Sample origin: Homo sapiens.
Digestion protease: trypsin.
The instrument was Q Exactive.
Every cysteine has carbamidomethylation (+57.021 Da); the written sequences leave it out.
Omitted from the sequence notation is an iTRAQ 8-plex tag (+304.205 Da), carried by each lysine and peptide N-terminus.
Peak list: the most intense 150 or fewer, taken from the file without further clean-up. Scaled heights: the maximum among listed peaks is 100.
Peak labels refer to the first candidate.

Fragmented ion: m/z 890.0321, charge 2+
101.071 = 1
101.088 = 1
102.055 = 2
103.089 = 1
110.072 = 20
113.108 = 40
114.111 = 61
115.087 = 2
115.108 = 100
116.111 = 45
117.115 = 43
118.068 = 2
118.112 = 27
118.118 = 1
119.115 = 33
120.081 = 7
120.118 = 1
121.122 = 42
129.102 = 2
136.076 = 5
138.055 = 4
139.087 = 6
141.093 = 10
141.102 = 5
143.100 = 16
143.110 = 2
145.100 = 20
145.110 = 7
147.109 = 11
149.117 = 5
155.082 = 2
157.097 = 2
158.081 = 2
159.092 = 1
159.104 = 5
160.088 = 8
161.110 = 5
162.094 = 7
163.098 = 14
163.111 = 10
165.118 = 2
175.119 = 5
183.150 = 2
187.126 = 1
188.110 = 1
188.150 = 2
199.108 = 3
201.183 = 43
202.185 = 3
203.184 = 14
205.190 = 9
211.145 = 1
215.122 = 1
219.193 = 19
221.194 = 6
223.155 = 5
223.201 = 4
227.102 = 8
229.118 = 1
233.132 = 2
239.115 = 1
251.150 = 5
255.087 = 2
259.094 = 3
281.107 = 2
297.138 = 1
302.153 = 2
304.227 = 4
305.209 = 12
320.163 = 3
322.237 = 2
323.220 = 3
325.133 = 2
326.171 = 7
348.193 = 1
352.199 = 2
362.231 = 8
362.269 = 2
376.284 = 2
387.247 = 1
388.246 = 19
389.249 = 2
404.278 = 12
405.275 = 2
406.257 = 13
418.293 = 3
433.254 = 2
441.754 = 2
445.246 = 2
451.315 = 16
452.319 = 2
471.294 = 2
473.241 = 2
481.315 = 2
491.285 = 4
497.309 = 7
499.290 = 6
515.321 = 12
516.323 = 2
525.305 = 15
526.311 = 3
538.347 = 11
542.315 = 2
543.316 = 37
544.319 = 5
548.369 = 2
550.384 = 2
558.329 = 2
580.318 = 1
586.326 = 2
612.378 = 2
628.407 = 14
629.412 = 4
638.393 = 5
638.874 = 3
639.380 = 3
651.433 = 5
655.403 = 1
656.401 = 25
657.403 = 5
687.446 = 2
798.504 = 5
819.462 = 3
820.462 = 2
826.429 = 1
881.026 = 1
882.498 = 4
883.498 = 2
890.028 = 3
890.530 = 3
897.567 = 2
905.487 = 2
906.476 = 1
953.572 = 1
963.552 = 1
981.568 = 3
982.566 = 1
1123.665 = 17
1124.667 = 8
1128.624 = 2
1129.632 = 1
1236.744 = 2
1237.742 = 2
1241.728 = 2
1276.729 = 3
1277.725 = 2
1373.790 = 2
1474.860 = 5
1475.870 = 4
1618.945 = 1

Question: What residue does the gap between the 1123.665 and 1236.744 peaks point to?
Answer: For a gap of 113.079, the match is leucine or isoleucine (L/I), with residue mass 113.084.

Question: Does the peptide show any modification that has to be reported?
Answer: No, nothing to report.

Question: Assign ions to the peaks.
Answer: 115.108 is tag reporter, 114.111 is tag reporter, 116.111 is tag reporter, 117.115 is tag reporter, 121.122 is tag reporter, 113.108 is tag reporter, 543.316 is b2, 119.115 is tag reporter, 118.112 is tag reporter, 656.401 is b3, 110.072 is Imm-H, 1123.665 is y7, 451.315 is y1, 525.305 is b2-H2O, 628.407 is a3, 406.257 is b1, 515.321 is a2, 305.209 is cleaved tag, 538.347 is y2, 1124.667 is y7 isotope, 326.171 is int PEV, 798.504 is y4, 544.319 is b2 isotope, 657.403 is b3 isotope, 638.393 is b3-H2O, 651.433 is y3, 491.285 is b6++, 629.412 is a3 isotope, 882.498 is b5, 981.568 is b6, 890.028 is prec++, 890.530 is prec++ isotope, 526.311 is b2-H2O isotope, 897.567 is y5, 586.326 is int PEVFL, 441.754 is b5++, 1236.744 is y8, 1128.624 is b7, 473.241 is int PEVF, 452.319 is y1 isotope, 102.055 is Imm-E, 1237.742 is y8 isotope, 516.323 is a2 isotope, 1373.790 is y9, 883.498 is b5 isotope, 1241.728 is b8, 881.026 is prec-H2O++, 118.118 is tag reporter, 348.193 is int FLS, 1129.632 is b7 isotope, 120.118 is tag reporter, 982.566 is b6 isotope, 953.572 is a6, 963.552 is b6-H2O

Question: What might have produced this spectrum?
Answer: {"THLPEVFLSK": "firm"}

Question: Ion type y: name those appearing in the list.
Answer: y1, y2, y3, y4, y5, y7, y8 and y9.